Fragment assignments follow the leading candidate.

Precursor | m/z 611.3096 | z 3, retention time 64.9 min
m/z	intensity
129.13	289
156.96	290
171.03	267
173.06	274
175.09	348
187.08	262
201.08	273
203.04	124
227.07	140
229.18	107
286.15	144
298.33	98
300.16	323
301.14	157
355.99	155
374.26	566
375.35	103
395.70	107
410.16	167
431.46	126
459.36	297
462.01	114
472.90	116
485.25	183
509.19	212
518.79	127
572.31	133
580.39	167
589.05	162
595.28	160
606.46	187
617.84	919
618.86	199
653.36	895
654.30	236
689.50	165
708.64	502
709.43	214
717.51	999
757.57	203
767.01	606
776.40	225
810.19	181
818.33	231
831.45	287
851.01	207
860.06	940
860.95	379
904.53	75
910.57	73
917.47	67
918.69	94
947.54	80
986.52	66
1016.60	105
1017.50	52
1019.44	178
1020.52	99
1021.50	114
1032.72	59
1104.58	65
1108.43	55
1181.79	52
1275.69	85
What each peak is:
175.09 → y1 +R
374.26 → y6^2
617.84 → y10^2
653.36 → y11^2 +A
717.51 → y12^2 +Q
767.01 → y13^2 +V
831.45 → y14^2 +E
860.06 → y15^2 +G
171.03 → b2 +LG
300.16 → b3 +E
851.01 → y15-H2O^2
509.19 → b5-H2O
580.39 → y9-H2O^2 or b6-H2O
Candidate: LGEVQAGWEDLRATMR
Estimated confidence: 0.99
Calculated mass: 1830.9047 Da
Protein: Spectrin beta chain (Sptbn2, Q68FG2)
Location: 1040-1055
Observed mass: 1830.907 Da
Order not fixed by the main ion series: G7-D10, L11-M15

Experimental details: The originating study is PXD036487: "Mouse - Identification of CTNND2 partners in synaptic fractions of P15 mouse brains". The sample was sourced from Mus musculus. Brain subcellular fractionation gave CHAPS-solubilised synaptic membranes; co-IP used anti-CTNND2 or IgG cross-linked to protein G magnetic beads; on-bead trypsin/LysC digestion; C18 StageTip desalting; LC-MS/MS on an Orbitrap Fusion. Experimental condition: strain: Swiss; material: brain synaptic membrane fraction; time: postnatal day 15. The protease used was trypsin. Run on Orbitrap Fusion, fragmented with HCD. Fragments were measured at unit resolution, so match them within 0.5 m/z.